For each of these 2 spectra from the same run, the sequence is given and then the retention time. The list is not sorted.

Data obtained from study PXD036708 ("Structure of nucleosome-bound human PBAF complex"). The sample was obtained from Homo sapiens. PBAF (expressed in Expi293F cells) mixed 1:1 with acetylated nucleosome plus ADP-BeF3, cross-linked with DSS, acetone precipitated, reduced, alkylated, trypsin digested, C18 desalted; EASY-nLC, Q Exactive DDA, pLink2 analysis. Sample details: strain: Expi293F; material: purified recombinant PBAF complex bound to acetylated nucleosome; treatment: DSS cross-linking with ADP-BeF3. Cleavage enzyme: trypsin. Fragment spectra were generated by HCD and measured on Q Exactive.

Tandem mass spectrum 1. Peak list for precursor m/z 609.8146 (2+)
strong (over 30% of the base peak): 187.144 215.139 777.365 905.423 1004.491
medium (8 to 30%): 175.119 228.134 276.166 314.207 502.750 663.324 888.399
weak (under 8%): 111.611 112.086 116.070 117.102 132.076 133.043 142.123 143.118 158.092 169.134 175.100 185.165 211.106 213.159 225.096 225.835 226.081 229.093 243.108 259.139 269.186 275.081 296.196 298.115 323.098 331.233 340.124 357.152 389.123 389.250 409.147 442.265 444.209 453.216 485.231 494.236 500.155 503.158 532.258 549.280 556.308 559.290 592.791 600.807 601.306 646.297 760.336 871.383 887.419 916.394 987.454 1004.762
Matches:
* TLVQNNC[Carbamidomethyl]LTR, secure
Ions assigned:
ion	m/z
imm(R-NH3)	112.086
imm(C(cam))	133.043
y1-NH3	158.092
y1	175.119
int(LV-CO)	185.165
a2	187.144
int(LV)	213.159
b2	215.139
int(VQ)	228.134
int(NN)	229.093
int(QN)	243.108
y2-NH3	259.139
int(NC[Carbamidomethyl])	275.081
y2	276.166
b3-H2O	296.196
b3	314.207
int(QNN)	357.152
int(NNC[Carbamidomethyl])	389.123
y3	389.250
b4	442.265
y7-H2O++	444.209
y7++	453.216
y8-NH3++	494.236
y8++	502.750
y4-NH3	532.258
y4	549.280
b5	556.308
y9++	559.290
p-H2O++	600.807
p-NH3++	601.306
y5-NH3	646.297
y5	663.324
y6-NH3	760.336
y6	777.365
y7-H2O	887.419
y7-NH3	888.399
y7	905.423
y8	1004.491
RT: 29.2 min

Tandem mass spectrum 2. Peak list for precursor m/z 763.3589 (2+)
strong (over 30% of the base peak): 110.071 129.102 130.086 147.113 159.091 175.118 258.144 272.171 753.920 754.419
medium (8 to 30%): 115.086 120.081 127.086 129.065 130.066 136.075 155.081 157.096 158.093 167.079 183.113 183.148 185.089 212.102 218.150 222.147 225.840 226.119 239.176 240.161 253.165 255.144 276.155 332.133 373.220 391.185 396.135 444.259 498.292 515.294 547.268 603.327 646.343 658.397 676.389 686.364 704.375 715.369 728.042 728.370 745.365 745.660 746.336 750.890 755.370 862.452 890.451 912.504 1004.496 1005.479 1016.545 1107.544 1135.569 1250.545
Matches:
* LRDAFTWNMN[Deamidated]EK, probable
Ions assigned:
ion	m/z
imm(F)	120.081
y1-H2O	129.102
y1-NH3	130.086
y1	147.113
imm(W)	159.091
b2-NH3	253.165
y2-H2O	258.144
y2	276.155
y3	391.185
b5	603.327
b6-H2O	686.364
b6	704.375
a7	862.452
b7	890.451
b8	1004.496
b10	1250.545
RT: 51.3 min